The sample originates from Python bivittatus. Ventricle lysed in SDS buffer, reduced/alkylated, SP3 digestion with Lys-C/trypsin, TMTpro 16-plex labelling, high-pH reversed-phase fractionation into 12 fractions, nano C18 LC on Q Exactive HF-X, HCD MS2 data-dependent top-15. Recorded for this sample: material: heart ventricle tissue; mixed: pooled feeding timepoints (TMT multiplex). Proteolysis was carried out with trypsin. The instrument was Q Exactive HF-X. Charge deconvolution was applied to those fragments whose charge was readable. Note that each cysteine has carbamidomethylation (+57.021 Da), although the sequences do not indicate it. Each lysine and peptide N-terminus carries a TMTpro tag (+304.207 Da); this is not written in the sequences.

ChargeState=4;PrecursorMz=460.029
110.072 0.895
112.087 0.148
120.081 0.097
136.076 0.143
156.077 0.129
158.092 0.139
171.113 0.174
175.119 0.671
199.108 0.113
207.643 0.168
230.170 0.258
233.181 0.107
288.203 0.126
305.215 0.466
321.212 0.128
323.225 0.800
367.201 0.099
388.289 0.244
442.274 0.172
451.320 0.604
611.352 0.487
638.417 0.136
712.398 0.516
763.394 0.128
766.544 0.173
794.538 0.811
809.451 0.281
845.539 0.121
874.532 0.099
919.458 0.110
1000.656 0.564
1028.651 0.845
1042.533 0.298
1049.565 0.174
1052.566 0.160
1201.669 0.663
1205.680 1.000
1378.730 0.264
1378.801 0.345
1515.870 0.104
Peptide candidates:
- GKPHPTCK, 99%
Calculated mass: 1836.0862 Da
Intensity explained: 44%
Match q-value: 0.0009
From protein: Titin (TTN, A0A9F5I8Y1)
Position in protein: 18217-18224
Organism: Python bivittatus
Termini: one end was not made by the enzyme
Marked peaks:
mz,ion
110.07,imm. H
305.22,cleaved tag
451.32,y1
611.35,y2
712.40,y3
766.54,a2
794.54,b2
809.45,y4
1000.66,a4
1028.65,b4